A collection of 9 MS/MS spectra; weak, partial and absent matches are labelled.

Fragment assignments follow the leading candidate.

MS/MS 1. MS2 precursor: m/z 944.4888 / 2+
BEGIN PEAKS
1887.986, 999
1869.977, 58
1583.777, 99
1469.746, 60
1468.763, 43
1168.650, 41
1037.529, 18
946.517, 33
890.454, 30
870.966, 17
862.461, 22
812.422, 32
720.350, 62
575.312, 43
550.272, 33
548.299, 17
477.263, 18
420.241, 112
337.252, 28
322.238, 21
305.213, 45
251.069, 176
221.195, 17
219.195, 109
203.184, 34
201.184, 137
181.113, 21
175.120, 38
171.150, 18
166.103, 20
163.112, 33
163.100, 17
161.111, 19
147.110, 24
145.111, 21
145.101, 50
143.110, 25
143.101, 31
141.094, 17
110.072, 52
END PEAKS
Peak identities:
1168.650 → y10+
1468.763 → y14+
420.241 → b1+ +[+304.2054]-D
477.263 → b2+ +G
548.299 → b3+ +A
720.350 → b5+ +GD
890.454 → b7+ +VA
1037.529 → b8+ +F
812.422 → b13++
862.461 → a7+
1887.986 → precursor+
305.213 → cleaved tag
Plausible peptides: {"[+304.2054]-DGAGDVAFIRESTVF": "90%"}
Chemical formula: C77[13C]7H130N21[15N]O27 | Calculated mass: 1886.9681 Da | Explained intensity: 53% | Measured neutral mass: 1886.963 Da

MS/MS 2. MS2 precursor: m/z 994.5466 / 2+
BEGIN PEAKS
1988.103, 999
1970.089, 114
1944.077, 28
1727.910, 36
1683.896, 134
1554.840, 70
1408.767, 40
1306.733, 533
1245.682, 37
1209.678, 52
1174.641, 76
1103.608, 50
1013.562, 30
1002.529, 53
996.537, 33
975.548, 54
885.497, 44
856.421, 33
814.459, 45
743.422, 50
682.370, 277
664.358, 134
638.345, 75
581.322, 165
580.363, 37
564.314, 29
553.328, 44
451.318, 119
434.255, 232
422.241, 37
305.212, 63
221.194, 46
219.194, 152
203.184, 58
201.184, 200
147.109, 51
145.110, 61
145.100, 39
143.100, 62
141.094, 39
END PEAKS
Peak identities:
451.318 → y1+ +K[+304.2054]
580.363 → y2+ +Q[+0.9840]
743.422 → y3+ +Y
814.459 → y4+ +A
885.497 → y5+ +A
1013.562 → y6+ +Q
1209.678 → y8+ +PV
1306.733 → y9+ +P
1554.840 → y11+ +FT
434.255 → b1+ +[+304.2054]-E
581.322 → b2+ +F
682.370 → b3+ +T
975.548 → b6+ +PPV
1103.608 → b7+ +Q
1174.641 → b8+ +A
1245.682 → b9+ +A
1408.767 → b10+ +Y
996.537 → y6-NH3+
664.358 → b3-H2O+
553.328 → a2+
1988.103 → precursor+
422.241 → PPVQ internal
564.314 → PPVQAA internal
305.212 → cleaved tag
Plausible peptides: {"[+304.2054]-EFTPPVQAAYQ[+0.9840]K[+304.2054]": "99%"}
Chemical formula: C78[13C]14H142N20[15N]2O26 | Calculated mass: 1987.0876 Da | Explained intensity: 73% | Measured neutral mass: 1987.079 Da

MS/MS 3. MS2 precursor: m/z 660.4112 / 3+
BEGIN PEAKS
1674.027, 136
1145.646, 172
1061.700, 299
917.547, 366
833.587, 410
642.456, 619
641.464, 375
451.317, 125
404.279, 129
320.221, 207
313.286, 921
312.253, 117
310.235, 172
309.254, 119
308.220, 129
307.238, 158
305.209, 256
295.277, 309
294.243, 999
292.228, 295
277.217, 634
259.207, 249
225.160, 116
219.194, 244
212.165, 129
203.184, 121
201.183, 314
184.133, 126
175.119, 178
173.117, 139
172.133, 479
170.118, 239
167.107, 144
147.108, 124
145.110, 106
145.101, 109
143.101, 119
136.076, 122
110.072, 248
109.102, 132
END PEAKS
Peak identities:
175.119 → y1+ +R
833.587 → y4+ +IK[+304.2054]I
1061.700 → y6+ +ID
917.547 → b5+
1145.646 → b7+ +ID
1674.027 → b9-NH3+
Plausible peptides: {"[+304.2054]-RLEVDIDIK[+304.2054]IR via the M+1 peak": "45%"}
Measured neutral mass: 1978.212 Da (M+1 peak)

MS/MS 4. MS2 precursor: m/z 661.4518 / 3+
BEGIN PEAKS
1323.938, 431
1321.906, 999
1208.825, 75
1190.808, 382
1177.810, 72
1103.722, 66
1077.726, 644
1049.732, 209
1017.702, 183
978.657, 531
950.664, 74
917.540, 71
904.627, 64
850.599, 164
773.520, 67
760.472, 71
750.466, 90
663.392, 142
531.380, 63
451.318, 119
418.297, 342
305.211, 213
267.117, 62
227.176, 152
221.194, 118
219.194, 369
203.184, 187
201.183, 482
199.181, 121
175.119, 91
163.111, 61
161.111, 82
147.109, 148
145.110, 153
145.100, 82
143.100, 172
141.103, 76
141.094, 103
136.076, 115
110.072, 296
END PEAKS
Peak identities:
451.318 → y1+ +K[+304.2054]
1077.726 → y4+ +K[+304.2054]PP
418.297 → b1+ +[+304.2054]-I
531.380 → b2+ +L
305.211 → cleaved tag
Plausible peptides: {"[+304.2054]-ILLLFK[+304.2054]PPK[+304.2054] via the M+1 peak": "85%"}
Chemical formula: C76[13C]21H165N20[15N]3O19 | Calculated mass: 1980.3268 Da | Explained intensity: 17% | Measured neutral mass: 1981.334 Da (M+1 peak)

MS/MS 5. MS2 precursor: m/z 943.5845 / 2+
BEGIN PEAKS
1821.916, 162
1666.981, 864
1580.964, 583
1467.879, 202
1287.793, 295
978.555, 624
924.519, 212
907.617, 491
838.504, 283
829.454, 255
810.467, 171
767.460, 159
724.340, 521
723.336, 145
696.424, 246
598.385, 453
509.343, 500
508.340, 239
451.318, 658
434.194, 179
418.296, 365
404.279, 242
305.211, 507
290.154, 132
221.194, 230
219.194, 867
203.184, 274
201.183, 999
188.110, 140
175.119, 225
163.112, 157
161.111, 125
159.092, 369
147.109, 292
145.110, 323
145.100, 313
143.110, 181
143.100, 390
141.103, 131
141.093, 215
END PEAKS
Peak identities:
451.318 → y1+ +K[+304.2054]
598.385 → y2+ +F
810.467 → y4+ +PD
978.555 → y6+ +PA
1467.879 → y8+ +GK[+304.2054]
418.296 → b1+ +[+304.2054]-I
907.617 → b3+ +GK[+304.2054]
1287.793 → b7+
305.211 → cleaved tag
Plausible peptides: {"[+304.2054]-IGK[+304.2054]PAPDFK[+304.2054] via the M+1 peak": "99%"}
Chemical formula: C67[13C]21H145N20[15N]3O21 | Calculated mass: 1884.1601 Da | Explained intensity: 27% | Measured neutral mass: 1885.154 Da (M+1 peak)

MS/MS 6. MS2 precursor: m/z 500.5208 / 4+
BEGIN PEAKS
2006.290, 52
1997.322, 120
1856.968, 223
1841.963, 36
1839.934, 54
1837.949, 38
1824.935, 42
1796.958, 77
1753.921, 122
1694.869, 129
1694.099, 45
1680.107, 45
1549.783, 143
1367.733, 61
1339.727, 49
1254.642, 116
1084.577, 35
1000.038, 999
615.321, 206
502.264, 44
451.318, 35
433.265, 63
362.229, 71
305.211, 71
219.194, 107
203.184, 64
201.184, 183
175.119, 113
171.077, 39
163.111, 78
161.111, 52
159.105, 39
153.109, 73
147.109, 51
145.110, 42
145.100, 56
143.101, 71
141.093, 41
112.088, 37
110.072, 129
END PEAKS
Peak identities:
175.119 → y1+ +R
502.264 → y6+
615.321 → y7+ +P[+15.9949]
362.229 → b1+ +[+304.2054]-G
433.265 → b2+ +A
1753.921 → b16+
1824.935 → b17+ +A
1549.783 → y16-NH3+
1084.577 → b8-NH3+
1254.642 → b10-NH3+
1367.733 → b11-NH3+
305.211 → cleaved tag
Plausible peptides: {"[+304.2054]-GAP[+15.9949]GERGRP[+15.9949]GLP[+15.9949]GAAGAR": "35%"}
Measured neutral mass: 1998.054 Da

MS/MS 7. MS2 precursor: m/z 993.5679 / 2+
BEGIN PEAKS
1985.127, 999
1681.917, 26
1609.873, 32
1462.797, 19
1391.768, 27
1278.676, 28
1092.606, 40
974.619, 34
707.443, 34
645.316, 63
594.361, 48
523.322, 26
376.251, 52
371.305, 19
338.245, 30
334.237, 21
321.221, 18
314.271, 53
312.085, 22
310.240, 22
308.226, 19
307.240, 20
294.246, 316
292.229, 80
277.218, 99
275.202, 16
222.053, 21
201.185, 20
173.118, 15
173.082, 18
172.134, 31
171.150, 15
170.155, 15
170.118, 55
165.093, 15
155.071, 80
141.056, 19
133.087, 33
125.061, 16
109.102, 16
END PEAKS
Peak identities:
1092.606 → y10+
1278.676 → y11+ +W
1391.768 → y12+ +L
1462.797 → y13+ +A
1609.873 → y14+ +F
376.251 → b1+ +[+304.2054]-A
523.322 → b2+ +F
594.361 → b3+ +A
707.443 → b4+ +L
1985.127 → precursor+
Plausible peptides: {"[+304.2054]-AFALWSAVTPLTFTR via the M+1 peak": "60%"}
Measured neutral mass: 1985.121 Da (M+1 peak)

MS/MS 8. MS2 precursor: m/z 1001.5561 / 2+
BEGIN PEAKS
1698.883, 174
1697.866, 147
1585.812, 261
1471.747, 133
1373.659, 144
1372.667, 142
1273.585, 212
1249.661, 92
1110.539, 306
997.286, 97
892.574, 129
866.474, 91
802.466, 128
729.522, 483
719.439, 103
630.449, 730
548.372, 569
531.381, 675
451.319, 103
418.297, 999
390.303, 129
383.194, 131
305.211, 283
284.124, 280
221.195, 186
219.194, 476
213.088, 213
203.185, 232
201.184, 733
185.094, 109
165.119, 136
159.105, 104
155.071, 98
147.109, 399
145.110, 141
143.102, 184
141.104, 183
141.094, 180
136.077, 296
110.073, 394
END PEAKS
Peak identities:
1110.539 → y8+
1273.585 → y9+ +Y
1372.667 → y10+ +V
1471.747 → y11+ +V
418.297 → b1+ +[+304.2054]-L
531.381 → b2+ +L
630.449 → b3+ +V
729.522 → b4+ +V
892.574 → b5+ +Y
390.303 → a1+
136.077 → Imm-Y
305.211 → cleaved tag
1373.659 → y10+ M+1
Plausible peptides: {"[+304.2054]-LLVVYPWTQRFFE": "80%"}
Measured neutral mass: 2001.098 Da

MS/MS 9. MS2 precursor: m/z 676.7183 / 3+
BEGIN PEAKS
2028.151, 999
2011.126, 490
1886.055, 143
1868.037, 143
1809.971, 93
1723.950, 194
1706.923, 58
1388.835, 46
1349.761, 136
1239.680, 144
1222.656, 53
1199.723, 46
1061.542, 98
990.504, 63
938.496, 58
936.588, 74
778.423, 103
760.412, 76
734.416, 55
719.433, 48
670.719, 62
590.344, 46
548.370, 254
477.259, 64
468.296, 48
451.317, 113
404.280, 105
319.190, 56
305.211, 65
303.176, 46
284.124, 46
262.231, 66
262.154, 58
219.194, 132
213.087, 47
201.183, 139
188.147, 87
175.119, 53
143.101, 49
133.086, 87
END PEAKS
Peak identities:
175.119 → y1+ +R
303.176 → y3+ +GA
1239.680 → y11+
1222.656 → y11-NH3+
670.719 → precursor-H2O+++
2028.151 → precursor+
305.211 → cleaved tag
Plausible peptides: {"QK[+304.2054]VEPLRAELQEGAR": "60%"}
Measured neutral mass: 2027.133 Da

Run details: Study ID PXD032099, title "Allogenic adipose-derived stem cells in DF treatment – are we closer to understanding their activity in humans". The sample is from Homo sapiens. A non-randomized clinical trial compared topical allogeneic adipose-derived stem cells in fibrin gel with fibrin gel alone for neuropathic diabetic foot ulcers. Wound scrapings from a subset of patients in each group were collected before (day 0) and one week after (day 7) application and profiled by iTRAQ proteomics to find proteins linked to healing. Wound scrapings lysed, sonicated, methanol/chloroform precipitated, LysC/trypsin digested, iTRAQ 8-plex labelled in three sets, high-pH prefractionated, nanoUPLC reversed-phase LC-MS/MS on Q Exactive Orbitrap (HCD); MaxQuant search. Proteolytic enzyme: trypsin. Instrument: Q Exactive. Where isotope peaks gave a fragment's charge, it was converted to its singly charged m/z.